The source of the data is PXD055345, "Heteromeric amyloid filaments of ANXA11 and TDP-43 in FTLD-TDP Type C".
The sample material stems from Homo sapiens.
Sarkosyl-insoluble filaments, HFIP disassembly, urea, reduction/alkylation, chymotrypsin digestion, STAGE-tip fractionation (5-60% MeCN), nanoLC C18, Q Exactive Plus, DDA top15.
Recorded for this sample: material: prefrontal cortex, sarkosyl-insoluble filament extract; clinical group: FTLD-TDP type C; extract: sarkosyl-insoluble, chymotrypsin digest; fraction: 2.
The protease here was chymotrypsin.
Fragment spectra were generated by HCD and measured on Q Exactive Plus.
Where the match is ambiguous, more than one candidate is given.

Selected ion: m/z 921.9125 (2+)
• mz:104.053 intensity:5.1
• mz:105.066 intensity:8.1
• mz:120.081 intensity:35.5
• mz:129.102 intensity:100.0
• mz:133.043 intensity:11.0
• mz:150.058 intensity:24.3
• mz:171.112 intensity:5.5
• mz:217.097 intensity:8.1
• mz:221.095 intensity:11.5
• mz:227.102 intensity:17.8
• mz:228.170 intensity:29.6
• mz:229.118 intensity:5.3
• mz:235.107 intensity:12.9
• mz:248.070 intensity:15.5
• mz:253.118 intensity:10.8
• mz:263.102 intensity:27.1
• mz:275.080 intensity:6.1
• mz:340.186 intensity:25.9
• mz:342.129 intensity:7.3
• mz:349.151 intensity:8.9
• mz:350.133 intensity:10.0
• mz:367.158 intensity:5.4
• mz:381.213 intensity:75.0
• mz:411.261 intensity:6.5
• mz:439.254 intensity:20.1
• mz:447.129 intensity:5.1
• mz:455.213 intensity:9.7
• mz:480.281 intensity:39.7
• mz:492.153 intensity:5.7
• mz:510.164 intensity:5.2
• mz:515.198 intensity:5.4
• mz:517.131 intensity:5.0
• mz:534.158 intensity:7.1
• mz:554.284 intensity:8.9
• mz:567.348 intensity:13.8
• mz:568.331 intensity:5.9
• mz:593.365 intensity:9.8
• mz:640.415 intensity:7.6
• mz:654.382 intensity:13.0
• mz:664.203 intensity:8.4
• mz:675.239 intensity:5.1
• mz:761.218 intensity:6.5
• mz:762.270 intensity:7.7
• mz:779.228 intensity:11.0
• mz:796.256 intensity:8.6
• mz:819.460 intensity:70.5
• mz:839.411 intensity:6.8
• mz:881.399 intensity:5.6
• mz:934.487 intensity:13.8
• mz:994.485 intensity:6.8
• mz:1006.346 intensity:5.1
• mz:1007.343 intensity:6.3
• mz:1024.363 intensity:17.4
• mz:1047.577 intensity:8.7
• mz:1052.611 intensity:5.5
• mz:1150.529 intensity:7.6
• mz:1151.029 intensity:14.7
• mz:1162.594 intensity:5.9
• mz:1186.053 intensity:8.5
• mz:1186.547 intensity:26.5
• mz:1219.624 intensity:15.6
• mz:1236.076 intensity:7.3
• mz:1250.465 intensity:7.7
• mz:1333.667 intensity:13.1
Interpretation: FDSC(+57.02)NGDLDPEIVKSF
Conf.: confident
Modified residues: carbamidomethylation on C4; Theoretical neutral mass: 1841.8142 Da; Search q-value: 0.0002; Protein's organism: Homo sapiens; Precursor neutral mass: 1841.810 Da
Peak identities: 381.213 = y3 | 819.460 = y7 | 480.281 = y4 | 120.081 = imm. F | 228.170 = VK internal | 263.102 = b2 | 340.186 = PEI internal | 439.254 = PEIV internal | 227.102 = PE internal | 1024.363 = b9 | 1219.624 = y11 | 248.070 = SC(+57.02) internal | 934.487 = y8 | 567.348 = PEIVK internal | 1333.667 = y12 | 654.382 = PEIVKS internal | 235.107 = a2 | 779.228 = b7-NH3 | 133.043 = imm. C(cam) | 253.118 = y2 | 350.133 = b3 | 593.365 = y5 | 455.213 = LDPE internal | 1047.577 = y9 | 796.256 = b7 | 664.203 = b6-NH3 | 1250.465 = b11 | 342.129 = DPE internal | 1007.343 = b9-NH3 | 275.080 = C(+57.02)N internal | 1162.594 = y10 | 492.153 = b4-H2O | 229.118 = DL internal | 510.164 = b4 | 1006.346 = b9-H2O | 447.129 = C(+57.02)NGD internal